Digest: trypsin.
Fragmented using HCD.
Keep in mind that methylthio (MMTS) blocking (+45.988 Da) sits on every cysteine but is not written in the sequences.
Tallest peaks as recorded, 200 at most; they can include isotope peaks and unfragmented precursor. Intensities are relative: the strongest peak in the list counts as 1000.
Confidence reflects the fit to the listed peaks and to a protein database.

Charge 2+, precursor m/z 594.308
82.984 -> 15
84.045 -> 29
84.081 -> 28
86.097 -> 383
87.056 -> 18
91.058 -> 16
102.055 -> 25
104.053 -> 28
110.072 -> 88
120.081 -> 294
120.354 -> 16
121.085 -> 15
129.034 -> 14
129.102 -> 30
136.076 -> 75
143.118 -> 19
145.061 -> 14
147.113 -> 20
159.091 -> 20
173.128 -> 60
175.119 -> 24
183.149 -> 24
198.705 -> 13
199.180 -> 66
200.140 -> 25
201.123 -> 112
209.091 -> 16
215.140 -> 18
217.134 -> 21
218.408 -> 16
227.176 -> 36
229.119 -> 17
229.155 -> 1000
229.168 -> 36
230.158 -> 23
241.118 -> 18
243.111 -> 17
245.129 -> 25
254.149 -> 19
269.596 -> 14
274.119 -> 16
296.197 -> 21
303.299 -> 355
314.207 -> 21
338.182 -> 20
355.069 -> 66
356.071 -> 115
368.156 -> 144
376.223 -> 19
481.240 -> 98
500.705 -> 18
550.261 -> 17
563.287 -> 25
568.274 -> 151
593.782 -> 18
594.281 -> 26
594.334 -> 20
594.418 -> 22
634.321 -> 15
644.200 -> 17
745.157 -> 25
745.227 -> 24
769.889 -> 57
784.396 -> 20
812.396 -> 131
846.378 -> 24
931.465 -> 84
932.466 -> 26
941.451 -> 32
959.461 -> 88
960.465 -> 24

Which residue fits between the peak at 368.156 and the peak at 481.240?
Gap 113.084: leucine or isoleucine (L/I), residue mass 113.084.

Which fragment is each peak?
229.155 [y2], 376.223 [y3], 368.156 [b3], 481.240 [b4], 568.274 [b5], 812.396 [b7], 959.461 [b8], 550.261 [b5-H2O], 941.451 [b8-H2O], 784.396 [a7], 931.465 [a8], 173.128 [int IS-CO], 201.123 [int IS], 217.134 [int PF-CO], 245.129 [int PF], 338.182 [int HIS], 84.045 [immonium E-H2O], 86.097 [immonium L/I], 102.055 [immonium E], 110.072 [immonium H], 120.081 [immonium F], 121.085 [immonium F isotope], 230.158 [y2 isotope], 932.466 [a8 isotope], 960.465 [b8 isotope]

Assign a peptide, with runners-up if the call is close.
#1 TEHISPFFPL 99%

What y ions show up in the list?
y2 and y3.